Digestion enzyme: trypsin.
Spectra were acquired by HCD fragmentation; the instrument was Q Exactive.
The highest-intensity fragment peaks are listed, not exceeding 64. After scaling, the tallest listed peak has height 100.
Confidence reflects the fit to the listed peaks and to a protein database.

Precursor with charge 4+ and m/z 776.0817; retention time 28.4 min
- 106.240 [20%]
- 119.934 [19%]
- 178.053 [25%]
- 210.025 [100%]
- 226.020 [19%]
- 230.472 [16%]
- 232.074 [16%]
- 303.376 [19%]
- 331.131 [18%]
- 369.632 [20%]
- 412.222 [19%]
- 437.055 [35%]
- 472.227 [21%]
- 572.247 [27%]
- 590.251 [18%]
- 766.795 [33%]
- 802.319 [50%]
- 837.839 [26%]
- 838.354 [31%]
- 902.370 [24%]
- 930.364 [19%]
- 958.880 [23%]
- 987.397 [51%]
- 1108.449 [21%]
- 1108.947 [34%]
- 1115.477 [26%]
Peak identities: 766.795 y14^2 | 802.319 y15^2 +A | 837.839 y16^2 +A | 930.364 y19^2 +GGA | 958.880 y20^2 +G | 987.397 y21^2 +G | 1108.449 y25^2 | 590.251 b6 | 572.247 b6-18 | 1108.947 y25^2 iso1
Match: VTC[+57.0215]ASAPAQGGGAGGGGAAASDAGDAAHC[+57.0215]DDDRK 60%